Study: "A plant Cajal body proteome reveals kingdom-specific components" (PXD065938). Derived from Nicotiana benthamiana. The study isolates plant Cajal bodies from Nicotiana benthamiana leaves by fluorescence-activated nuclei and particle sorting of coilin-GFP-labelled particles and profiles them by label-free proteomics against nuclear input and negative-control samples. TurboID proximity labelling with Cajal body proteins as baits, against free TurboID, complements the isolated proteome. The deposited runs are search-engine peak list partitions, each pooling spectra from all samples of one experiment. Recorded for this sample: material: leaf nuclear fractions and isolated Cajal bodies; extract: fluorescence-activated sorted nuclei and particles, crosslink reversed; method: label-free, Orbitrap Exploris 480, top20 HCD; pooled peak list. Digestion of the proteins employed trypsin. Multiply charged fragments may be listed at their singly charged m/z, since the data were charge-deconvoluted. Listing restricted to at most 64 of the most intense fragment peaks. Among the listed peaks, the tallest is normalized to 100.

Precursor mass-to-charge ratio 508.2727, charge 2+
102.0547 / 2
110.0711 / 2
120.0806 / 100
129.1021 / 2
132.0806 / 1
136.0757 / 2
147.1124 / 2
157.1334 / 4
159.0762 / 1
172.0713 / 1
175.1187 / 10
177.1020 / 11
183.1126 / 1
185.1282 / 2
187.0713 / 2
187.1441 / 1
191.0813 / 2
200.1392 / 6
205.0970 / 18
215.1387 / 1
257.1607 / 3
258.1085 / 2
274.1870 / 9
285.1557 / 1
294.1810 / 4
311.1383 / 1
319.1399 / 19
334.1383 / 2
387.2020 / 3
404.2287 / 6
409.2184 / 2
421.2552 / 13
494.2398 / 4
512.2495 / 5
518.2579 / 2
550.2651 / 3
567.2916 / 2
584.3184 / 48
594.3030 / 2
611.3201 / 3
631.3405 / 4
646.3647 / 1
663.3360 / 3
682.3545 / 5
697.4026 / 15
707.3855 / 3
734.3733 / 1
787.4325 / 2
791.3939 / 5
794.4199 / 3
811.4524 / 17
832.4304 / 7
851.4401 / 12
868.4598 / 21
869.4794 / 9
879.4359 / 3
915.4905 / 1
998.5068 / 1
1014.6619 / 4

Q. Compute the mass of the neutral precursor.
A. The neutral mass is 1014.531 Da, from (m/z − 1.00728) × 2.

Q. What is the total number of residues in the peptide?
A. Peptide length = 8 residues.

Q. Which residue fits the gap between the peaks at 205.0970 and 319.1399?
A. The interval measures 114.0429 and matches asparagine (N), residue mass 114.0429.

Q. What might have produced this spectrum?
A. FGNIYFVR - almost certain

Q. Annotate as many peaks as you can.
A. {"175.1187": "y_1", "274.1870": "y_2", "421.2552": "y_3", "584.3184": "y_4", "697.4026": "y_5", "811.4524": "y_6", "868.4598": "y_7", "205.0970": "b_2", "319.1399": "b_3", "257.1607": "y_2-NH3", "404.2287": "y_3-NH3", "567.2916": "y_4-NH3", "794.4199": "y_6-NH3", "851.4401": "y_7-NH3", "177.1020": "a_2", "172.0713": "int. GN", "285.1557": "int. GNI", "311.1383": "int. YF", "120.0806": "imm(F)", "136.0757": "imm(Y)"}